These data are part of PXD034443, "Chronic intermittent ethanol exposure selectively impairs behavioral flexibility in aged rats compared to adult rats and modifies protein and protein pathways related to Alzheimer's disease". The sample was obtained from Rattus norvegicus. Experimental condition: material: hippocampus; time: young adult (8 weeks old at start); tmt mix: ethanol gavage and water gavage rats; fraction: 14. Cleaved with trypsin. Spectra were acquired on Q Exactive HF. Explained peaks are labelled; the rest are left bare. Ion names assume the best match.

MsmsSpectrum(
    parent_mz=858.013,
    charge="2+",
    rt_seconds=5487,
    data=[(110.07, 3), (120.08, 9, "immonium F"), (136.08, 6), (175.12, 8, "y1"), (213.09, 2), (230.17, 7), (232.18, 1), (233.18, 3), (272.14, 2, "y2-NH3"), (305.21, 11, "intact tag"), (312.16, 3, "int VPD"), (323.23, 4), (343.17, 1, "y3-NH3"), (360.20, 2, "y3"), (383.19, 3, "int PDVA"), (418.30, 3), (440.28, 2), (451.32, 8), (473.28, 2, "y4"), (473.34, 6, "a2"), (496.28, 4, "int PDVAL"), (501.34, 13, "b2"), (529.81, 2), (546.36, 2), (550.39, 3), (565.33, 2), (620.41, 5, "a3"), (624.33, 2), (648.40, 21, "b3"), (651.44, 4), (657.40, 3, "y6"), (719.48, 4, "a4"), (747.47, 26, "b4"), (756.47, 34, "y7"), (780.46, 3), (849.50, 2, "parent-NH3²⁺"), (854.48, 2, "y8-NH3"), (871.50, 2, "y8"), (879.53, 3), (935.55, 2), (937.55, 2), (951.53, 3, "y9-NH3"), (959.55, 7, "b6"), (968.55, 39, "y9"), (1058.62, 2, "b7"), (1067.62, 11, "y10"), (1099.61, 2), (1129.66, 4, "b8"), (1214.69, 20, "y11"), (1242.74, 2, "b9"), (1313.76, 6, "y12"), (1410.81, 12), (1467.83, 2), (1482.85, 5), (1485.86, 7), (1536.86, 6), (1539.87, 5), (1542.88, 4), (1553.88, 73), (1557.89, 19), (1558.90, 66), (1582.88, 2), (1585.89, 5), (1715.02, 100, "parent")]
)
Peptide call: (+304.21)-PVFVPDVALIANR
Chance of being right: 99%
PTMs: a TMTpro tag on the N-terminus
Formula: C74[13C]7H132N18[15N]2O20
Calculated monoisotopic mass: 1714.0102 Da
Intensity explained: 56%
Source protein: Protein O-linked-mannose beta-1,4-N-acetylglucosaminyltransferase 2 (Pomgnt2, Q5NDF0)
Residues: 146-158
Precursor neutral mass: 1714.011 Da
Residues whose order the peaks leave open: A11-N12